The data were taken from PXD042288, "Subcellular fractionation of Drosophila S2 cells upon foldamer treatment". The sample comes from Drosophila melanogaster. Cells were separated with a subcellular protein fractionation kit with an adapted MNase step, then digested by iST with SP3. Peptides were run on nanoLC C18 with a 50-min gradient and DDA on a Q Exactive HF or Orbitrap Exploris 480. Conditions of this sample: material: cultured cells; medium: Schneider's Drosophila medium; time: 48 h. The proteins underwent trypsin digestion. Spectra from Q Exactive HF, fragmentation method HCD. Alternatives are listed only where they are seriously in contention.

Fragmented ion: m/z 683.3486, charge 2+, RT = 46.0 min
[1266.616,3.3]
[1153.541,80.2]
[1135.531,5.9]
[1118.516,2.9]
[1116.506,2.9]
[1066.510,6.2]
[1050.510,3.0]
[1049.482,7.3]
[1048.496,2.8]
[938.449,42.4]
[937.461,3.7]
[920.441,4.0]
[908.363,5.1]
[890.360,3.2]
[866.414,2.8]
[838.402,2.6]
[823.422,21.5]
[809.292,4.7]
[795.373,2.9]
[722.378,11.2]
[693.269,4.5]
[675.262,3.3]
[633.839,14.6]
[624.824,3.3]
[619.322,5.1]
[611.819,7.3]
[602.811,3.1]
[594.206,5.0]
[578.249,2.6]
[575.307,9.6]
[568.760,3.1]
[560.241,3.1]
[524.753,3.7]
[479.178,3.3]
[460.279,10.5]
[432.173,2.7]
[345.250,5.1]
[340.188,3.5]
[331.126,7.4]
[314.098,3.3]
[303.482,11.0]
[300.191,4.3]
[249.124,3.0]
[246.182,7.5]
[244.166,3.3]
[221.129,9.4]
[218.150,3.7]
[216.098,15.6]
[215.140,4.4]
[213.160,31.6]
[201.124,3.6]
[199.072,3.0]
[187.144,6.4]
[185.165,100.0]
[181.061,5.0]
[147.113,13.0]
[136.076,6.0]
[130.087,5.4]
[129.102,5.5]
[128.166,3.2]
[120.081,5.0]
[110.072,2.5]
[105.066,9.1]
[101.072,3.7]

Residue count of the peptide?
A total of 12 residues.

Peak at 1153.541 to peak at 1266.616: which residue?
The spacing comes out at 113.075. That corresponds to leucine or isoleucine (L/I), residue mass 113.084.

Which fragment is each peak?
147.113 = y1, 246.182 = y2, 345.250 = y3, 460.279 = y4, 575.307 = y5, 722.378 = y6, 823.422 = y7, 938.449 = y8, 1066.510 = y9, 1153.541 = y10, 1266.616 = y11, 213.160 = b2, 300.191 = b3, 129.102 = y1-H2O, 130.087 = y1-NH3, 920.441 = y8-H2O, 1048.496 = y9-H2O, 1049.482 = y9-NH3, 524.753 = y9-H2O++, 1135.531 = y10-H2O, 568.760 = y10-NH3++, 185.165 = a2, 201.124 = int(IS), 216.098 = int(SQ), 221.129 = int(TF-CO), 249.124 = int(TF), 331.126 = int(SQD), 432.173 = int(SQDT), 479.178 = int(DTFD), 101.072 = imm Q, 120.081 = imm F

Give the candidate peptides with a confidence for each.
VISQDTFDDVVK, 99%

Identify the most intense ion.
The signal at m/z 185.165 is annotated a2: the first 2 residues (VI), charge 1+, minus CO.

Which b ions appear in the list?
b2 and b3.